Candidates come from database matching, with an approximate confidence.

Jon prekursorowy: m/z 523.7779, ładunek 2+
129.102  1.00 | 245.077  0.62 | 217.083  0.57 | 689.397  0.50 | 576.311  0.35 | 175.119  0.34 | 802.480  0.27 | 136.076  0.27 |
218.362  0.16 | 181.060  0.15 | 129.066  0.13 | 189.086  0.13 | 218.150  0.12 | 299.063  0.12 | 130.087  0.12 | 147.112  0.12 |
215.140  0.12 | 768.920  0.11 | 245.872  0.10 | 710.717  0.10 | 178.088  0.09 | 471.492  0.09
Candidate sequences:
  DELLSEGKR | 80%
  DELLSRDAK | 5%
Measured neutral mass: 1045.541 Da
Annotation, taking the likeliest candidate: y(1) at 175.119 | a(2) at 217.083 | b(2) at 245.077 | y(5) at 576.311 | y(6) at 689.397 | y(7) at 802.480

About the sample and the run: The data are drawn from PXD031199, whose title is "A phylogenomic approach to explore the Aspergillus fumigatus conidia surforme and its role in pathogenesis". Trypsin shaving of 1e9 conidia for 5 min at 37 C, filtered, acidified, dried; nanoLC (C18, 90 min gradient) on Q Exactive HF, Top15 DDA, positive mode. Experimental condition: material: conidial surface peptides (trypsin shaving); medium: potato dextrose agar. The proteins underwent trypsin digestion. Acquisition instrument: Q Exactive HF.